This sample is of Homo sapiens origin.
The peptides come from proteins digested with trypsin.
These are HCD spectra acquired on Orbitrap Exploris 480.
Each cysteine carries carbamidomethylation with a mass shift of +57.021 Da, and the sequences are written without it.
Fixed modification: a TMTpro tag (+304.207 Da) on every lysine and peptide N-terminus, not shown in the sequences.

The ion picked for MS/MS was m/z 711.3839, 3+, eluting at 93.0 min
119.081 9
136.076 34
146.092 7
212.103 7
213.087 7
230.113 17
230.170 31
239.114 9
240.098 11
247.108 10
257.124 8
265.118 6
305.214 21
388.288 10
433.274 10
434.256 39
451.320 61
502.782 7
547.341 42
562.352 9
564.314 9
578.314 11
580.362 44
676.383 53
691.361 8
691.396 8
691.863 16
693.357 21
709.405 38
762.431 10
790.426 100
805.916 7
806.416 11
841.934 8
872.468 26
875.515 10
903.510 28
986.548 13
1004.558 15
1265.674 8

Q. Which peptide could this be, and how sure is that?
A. EIENLTQQYEEK
Conf.: 0.99

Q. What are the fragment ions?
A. 451.320 is y1, 580.362 is y2, 709.405 is y3, 872.468 is y4, 434.256 is b1, 547.341 is b2, 676.383 is b3, 790.426 is b4, 903.510 is b5, 1004.558 is b6, 562.352 is y2-H2O, 691.396 is y3-H2O, 986.548 is b6-H2O, 762.431 is a4, 875.515 is a5, 212.103 is TQ-H2O internal, 230.113 is TQ internal, 257.124 is QQ internal, 136.076 is Y immonium, 305.214 is intact tag

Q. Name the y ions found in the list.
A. y1, y2, y3 and y4.

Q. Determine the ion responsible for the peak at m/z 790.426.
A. The peak at m/z 790.426 is the ion b4, which here means the first 4 residues (EIEN), charge 1+.

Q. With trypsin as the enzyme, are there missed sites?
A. Zero missed sites.

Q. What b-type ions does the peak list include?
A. b1, b2, b3, b4, b5 and b6.